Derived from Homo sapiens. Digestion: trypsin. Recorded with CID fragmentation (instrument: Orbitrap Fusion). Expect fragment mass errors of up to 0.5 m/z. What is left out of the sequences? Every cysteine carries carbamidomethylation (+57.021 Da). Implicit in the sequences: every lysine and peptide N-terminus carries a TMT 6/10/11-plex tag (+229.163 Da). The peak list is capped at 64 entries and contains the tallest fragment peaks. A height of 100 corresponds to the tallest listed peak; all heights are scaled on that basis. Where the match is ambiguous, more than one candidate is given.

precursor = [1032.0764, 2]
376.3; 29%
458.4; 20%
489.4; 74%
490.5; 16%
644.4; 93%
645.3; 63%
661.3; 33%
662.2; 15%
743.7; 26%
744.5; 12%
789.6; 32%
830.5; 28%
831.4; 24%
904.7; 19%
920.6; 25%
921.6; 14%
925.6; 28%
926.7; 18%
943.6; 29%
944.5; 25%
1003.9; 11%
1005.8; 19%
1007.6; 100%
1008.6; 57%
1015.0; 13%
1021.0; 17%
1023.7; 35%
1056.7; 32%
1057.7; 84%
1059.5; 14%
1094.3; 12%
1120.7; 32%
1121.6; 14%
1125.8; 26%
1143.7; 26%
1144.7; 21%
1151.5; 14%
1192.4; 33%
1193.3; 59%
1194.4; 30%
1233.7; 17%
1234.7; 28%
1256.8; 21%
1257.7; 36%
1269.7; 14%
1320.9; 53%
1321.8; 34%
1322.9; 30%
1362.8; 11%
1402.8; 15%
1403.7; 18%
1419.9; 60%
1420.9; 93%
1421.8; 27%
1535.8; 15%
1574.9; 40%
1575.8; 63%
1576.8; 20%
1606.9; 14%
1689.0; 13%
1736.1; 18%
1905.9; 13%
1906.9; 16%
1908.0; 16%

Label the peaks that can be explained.
y1 376.3
y2 489.4
y5 789.6
y6 920.6
y7 1007.6
y8 1120.7
y9 1233.7
y10 1320.9
y11 1419.9
b2 458.4
b4 644.4
b5 743.7
b6 830.5
b7 943.6
b8 1056.7
b9 1143.7
b11 1402.8
b13 1574.9
b7-H2O 925.6
b9-H2O 1125.8
b10-H2O 1256.8
y4 or y10^2 661.3
y2 13C 490.5
b5 13C 744.5
y6 13C 921.6
b7-H2O 13C 926.7
y7 13C 1008.6
y8 13C 1121.6
b9 13C 1144.7
y10 13C 1321.8

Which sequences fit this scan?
{"VEADVSLLSMQGDLK": 0.99}

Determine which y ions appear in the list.
y1, y2, y5, y6, y7, y8, y9, y10 and y11.